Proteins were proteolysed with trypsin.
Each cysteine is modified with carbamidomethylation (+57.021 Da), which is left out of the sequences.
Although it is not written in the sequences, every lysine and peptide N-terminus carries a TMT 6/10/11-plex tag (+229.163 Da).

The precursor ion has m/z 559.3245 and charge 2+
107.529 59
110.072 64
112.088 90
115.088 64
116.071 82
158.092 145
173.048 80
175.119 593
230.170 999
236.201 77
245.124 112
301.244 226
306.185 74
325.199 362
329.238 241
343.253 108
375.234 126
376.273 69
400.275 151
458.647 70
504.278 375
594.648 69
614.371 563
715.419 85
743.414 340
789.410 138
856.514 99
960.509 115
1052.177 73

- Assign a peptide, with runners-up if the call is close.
  VAVDELSR
Reliability: confident

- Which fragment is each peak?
  230.170 intact tag | 175.119 y1 | 614.371 b4 | 504.278 y4 | 743.414 b5 | 329.238 b1 | 301.244 a1 | 400.275 b2 | 158.092 y1-17 | 789.410 y7 | 375.234 y3 | 245.124 y2-17 | 112.088 imm. R-17 | 715.419 a5

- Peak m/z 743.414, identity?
  You are looking at b5 at m/z 743.414, which corresponds to the first 5 residues (VAVDE), charge 1+.

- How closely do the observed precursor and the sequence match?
  The calculated value is m/z 559.3244, and the resulting error is +0.2 ppm.

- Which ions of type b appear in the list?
  b1, b2, b4 and b5.